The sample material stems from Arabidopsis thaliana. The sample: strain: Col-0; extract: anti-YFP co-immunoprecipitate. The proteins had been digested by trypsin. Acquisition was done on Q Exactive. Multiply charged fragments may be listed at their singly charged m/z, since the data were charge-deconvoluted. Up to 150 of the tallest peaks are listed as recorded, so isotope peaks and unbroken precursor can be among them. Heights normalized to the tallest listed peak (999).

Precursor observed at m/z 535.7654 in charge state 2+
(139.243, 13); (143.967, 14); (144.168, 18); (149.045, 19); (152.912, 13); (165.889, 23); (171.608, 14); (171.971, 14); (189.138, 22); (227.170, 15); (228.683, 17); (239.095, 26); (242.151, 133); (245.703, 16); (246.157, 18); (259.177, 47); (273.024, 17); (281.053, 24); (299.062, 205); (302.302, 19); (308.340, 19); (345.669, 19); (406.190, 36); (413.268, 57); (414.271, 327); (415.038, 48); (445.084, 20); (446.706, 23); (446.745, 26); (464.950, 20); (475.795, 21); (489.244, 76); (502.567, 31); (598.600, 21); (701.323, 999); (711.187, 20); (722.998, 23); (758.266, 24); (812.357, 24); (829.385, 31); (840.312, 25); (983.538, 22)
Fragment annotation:
* 246.157 = y_2 +AR
* 489.244 = y_4 +NE
* 701.323 = y_6 +PD
* 829.385 = y_7 +Q
* 242.151 = b_3 +AGL
* 812.357 = y_7-NH3
* 406.190 = y_7-H2O^2+
Interpretation: AGLQPDNEAR 0.90
Chemical formula: C43H71N15O17; Calculated monoisotopic mass: 1069.5152 Da; Precursor error: +0.9 ppm; Intensity explained: 51%; Neutral mass: 1069.516 Da; Order not shown by the fragments: A1-L3, P5-D6, N7-E8, A9-R10